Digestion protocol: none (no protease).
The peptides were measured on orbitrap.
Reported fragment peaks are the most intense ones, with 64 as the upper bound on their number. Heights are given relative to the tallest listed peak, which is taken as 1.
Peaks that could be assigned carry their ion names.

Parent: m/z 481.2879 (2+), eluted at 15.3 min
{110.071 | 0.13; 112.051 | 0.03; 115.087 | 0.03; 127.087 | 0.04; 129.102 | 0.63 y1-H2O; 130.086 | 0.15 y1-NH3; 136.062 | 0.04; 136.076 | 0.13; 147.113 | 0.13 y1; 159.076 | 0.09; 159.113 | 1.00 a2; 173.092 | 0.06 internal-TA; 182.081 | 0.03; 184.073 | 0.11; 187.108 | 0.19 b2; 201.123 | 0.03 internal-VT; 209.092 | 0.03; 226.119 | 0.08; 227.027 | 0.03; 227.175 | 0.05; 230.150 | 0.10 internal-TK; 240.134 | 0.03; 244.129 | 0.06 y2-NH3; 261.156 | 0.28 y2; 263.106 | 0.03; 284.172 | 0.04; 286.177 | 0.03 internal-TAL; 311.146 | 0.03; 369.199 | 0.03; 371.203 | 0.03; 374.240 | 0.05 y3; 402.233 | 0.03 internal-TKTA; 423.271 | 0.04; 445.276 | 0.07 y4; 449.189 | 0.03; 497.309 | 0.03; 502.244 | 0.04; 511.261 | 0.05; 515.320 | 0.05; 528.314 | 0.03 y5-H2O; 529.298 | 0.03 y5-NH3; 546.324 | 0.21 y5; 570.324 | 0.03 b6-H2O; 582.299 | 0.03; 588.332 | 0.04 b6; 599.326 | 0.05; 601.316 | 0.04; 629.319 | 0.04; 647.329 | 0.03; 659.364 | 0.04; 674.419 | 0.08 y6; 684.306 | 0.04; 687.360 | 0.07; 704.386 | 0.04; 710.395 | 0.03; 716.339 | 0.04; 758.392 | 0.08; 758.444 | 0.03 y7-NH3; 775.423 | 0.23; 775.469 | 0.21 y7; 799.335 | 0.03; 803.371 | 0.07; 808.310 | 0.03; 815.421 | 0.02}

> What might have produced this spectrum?
SVTKTALNK 99%
Likely co-fragmented peptide: SASDVMSHK, charge 2, m/z 481.22; its peaks: 159.08 -> b2, 284.17 -> y2, 371.20 -> y3, 502.24 -> y4, 601.32 -> y5, 716.34 -> y6, 803.37 -> y7